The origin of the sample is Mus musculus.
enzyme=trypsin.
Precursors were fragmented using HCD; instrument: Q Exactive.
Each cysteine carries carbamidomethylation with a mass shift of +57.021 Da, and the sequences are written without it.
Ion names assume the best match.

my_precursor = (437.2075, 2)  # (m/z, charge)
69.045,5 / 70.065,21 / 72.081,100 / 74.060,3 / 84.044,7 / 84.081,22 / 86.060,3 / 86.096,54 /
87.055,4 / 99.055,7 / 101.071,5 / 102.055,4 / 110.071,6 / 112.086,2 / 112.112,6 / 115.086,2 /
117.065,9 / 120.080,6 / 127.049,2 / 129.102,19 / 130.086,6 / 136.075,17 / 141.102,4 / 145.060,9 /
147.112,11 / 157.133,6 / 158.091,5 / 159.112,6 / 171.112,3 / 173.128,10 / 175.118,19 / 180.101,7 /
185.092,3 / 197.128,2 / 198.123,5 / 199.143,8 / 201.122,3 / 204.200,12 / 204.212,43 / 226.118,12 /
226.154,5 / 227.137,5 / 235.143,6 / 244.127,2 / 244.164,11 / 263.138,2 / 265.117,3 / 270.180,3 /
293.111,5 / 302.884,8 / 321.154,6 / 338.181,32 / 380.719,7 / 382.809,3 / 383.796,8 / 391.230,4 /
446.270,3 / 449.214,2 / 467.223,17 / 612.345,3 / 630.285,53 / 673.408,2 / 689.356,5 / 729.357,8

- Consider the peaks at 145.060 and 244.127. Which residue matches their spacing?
  The distance between the peaks is 99.067, which fits the residue mass of valine (V), 99.068.

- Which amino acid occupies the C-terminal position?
  Arginine (R).

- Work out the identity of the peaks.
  {"y1+ +R": 175.118, "y2+ +Y": 338.181, "y3+ +E": 467.223, "y4+ +Y": 630.285, "y5+ +V": 729.357, "b2+ +GS": 145.060, "b3+ +V": 244.127, "y1-NH3+": 158.091, "y2-NH3+": 321.154, "y3-H2O+": 449.214, "b2-H2O+": 127.049, "b3-H2O+": 226.118, "a2+": 117.065, "internal VY-CO": 235.143, "internal VY": 263.138, "internal YE-CO": 265.117, "internal YE": 293.111, "V immonium": 72.081, "E-H2O immonium": 84.044, "E immonium": 102.055, "R-NH3 immonium": 112.086, "Y immonium": 136.075}

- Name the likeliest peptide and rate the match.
  GSVYEYR
Match confidence: very high
Alternatives: n/a

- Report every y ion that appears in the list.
  y1, y2, y3, y4 and y5.

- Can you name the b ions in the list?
  b2 and b3.

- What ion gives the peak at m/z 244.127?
  The ion at m/z 244.127 is b3+, corresponding to the first 3 residues (GSV), charge 1+.

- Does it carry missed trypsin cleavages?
  It has none.